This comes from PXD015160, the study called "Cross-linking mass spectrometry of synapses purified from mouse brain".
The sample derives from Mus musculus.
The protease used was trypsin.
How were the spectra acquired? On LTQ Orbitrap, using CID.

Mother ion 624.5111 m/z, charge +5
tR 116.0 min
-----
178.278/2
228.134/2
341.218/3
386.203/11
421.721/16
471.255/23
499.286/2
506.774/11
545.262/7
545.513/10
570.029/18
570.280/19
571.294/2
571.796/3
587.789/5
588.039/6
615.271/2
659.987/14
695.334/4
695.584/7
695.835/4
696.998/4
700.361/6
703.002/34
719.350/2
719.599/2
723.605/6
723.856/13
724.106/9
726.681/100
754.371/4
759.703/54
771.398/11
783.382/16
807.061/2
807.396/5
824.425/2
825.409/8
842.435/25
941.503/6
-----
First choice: LNLSASNAAVAELKPDC(+57.02)C(+57.02)IDDVIHHEVK
Conf.: very likely, 90%
Modified residues: carbamidomethylation on C17 and carbamidomethylation on C18; Calculated mass: 3117.5223 Da; Error: -1.0 ppm; Backbone bonds with an ion: 9 of 27; Source protein: Trafficking protein particle complex subunit 13 (Trappc13, Q3TIR1); Location: 110-137
Ions assigned:
| m/z | ion |
|---|---|
| 228.13 | b2 |
| 341.22 | b3 |
| 386.20 | int NLSA |
| 499.29 | b5 |
| 659.99 | y16(3+) |
| 700.36 | b7 |
| 703.00 | y17(3+) |
| 726.68 | y18(3+) |
| 754.37 | b8-17 |
| 759.70 | y19(3+) |
| 771.40 | b8 |
| 783.38 | y20(3+) |
| 807.06 | y21(3+) |
| 807.40 | y21(3+) M+1 |
| 824.43 | b9-18 |
| 825.41 | b9-17 |
| 842.44 | b9 |
| 941.50 | b10 |